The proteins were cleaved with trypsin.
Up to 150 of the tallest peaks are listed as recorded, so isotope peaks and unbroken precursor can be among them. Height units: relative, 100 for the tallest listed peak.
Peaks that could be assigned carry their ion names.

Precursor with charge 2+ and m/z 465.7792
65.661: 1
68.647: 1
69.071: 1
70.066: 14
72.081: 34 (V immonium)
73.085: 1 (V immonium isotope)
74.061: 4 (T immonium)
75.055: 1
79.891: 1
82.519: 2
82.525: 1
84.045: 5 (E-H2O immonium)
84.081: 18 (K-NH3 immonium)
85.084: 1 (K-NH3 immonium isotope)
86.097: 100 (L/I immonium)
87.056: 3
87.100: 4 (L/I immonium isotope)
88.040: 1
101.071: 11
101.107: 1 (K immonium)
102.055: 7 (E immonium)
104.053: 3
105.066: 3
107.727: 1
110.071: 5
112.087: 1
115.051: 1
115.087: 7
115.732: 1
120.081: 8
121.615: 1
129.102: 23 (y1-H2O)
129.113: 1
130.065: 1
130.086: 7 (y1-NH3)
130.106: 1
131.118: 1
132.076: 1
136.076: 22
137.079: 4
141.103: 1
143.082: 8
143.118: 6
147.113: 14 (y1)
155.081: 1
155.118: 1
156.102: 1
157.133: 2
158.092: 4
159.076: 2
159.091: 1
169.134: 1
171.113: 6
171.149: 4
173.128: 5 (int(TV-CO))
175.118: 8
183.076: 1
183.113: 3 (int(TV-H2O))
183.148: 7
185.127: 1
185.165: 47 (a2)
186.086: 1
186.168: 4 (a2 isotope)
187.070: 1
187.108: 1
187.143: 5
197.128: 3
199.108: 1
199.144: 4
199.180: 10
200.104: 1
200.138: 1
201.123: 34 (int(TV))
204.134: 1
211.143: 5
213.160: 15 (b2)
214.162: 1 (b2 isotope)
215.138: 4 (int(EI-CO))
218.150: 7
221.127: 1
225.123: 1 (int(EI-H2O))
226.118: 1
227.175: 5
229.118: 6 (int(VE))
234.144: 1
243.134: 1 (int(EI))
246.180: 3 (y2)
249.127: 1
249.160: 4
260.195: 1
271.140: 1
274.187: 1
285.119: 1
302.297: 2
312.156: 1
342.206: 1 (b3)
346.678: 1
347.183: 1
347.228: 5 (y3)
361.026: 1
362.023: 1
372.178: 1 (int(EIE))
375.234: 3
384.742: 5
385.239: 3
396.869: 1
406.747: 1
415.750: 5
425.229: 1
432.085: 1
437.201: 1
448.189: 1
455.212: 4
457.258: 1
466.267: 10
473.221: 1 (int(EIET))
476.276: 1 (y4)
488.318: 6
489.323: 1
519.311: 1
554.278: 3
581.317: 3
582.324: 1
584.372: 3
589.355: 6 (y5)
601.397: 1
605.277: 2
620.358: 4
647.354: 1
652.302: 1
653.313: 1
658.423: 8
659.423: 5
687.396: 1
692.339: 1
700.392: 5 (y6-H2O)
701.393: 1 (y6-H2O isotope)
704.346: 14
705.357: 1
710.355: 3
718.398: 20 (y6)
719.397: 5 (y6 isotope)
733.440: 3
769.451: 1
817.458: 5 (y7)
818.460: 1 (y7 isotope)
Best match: IVEIETVK
Estimated probability: 99%
Mods: none; Elemental formula: C42H75N9O14; Calculated mass: 929.5433 Da; Cleavages seen: 7 of 7; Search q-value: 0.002; Neutral mass: 929.544 Da
Another precursor seems to contribute: AAQGILTVR, 2+, precursor 464.78. Ions: b2 143.082, y1 175.118, b3 271.140, y2 274.187, y3 375.234, y4 488.318, y6 658.423